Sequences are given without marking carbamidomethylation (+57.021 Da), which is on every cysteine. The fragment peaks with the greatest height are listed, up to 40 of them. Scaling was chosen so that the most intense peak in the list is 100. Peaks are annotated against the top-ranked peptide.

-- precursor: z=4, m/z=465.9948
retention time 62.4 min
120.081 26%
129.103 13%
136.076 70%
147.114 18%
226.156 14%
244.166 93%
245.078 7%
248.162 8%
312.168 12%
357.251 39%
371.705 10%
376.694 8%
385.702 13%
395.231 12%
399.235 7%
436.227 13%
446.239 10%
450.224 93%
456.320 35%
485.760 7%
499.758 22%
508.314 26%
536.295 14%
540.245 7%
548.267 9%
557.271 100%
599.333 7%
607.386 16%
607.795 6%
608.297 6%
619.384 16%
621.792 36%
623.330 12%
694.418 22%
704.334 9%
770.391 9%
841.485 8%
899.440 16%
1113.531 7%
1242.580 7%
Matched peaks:
y1: 147.114
y2: 244.166
y3: 357.251
y4: 456.320
y5: 619.384
b3: 399.235
b4: 536.295
b5: 623.330
b5^2: 312.168
b6: 770.391
b6^2: 385.702
b7: 899.440
b7^2: 450.224
b8^2: 499.758
b9: 1113.531
b9^2: 557.271
b10: 1242.580
b10^2: 621.792
y1-18: 129.103
y2-18: 226.156
b6-18^2: 376.694
b9-18^2: 548.267
int. DE: 245.078
immonium F: 120.081
immonium Y: 136.076
Candidates, best first:
1. RIEHSFEVDEYVLPK (confidence 99%)
Modified residues: none
Theoretical neutral mass: 1859.9418 Da
Explained intensity: 81%
Cleavages seen: 12 of 14
Neutral mass: 1859.950 Da
Order taken from the database: R1-E3

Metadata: Proteolytic enzyme: trypsin. Peptides were fragmented with HCD and the spectra were recorded on Orbitrap Fusion Lumos.